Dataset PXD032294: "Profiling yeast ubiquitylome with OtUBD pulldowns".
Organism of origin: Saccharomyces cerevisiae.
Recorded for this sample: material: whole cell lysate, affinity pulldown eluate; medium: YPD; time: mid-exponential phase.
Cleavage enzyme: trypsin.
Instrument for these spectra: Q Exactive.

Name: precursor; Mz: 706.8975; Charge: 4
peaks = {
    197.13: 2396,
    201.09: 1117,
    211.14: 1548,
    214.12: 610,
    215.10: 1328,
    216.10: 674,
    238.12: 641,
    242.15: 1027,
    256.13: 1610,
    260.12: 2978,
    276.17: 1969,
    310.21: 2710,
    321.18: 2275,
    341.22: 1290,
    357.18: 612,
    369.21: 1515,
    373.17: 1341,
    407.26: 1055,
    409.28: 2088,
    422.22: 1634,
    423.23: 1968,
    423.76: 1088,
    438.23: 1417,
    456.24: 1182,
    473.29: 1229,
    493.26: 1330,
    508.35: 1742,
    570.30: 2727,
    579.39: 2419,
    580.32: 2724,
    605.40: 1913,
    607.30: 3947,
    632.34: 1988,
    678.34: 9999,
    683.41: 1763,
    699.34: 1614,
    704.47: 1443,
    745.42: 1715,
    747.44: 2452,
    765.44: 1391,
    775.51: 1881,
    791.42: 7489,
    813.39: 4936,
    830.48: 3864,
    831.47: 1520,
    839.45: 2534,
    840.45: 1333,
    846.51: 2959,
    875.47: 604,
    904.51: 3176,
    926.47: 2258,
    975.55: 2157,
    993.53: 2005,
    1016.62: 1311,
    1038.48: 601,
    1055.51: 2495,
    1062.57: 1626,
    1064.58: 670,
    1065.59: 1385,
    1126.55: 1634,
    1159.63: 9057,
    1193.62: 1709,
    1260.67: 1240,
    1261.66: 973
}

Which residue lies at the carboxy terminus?
K = lysine.

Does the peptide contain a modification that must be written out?
No modification to report.

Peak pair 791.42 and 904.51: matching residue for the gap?
The interval measures 113.09 and matches leucine or isoleucine (L/I), residue mass 113.08.

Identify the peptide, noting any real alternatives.
1. SATPVPIVVVALQSTTTPSALIANATSSK [confident, 99%]

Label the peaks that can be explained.
* 197.13 = int. PV
* 211.14 = int. PI
* 216.10 = int. QS
* 238.12 = int. PSA-H2O
* 242.15 = int. LQ
* 256.13 = int. PSA
* 260.12 = b3
* 310.21 = int. VPI
* 321.18 = y3
* 357.18 = b4
* 369.21 = int. ATPV
* 407.26 = int. PVPI
* 409.28 = int. VPIV
* 422.22 = y4
* 438.23 = b5-H2O
* 456.24 = b5
* 493.26 = y5
* 508.35 = int. PIVVV
* 579.39 = int. PIVVVA
* 580.32 = y12^2
* 605.40 = int. PVPIVV
* 607.30 = y6
* 678.34 = y7
* 747.44 = b8-H2O
* 791.42 = y8
* 846.51 = b9-H2O
* 904.51 = y9
* 975.55 = y10
* 1016.62 = b11-H2O
* 1062.57 = y11
* 1159.63 = y12
* 1260.67 = y13

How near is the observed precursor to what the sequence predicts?
m/z calculated: 706.8971. Resulting error: +0.5 ppm.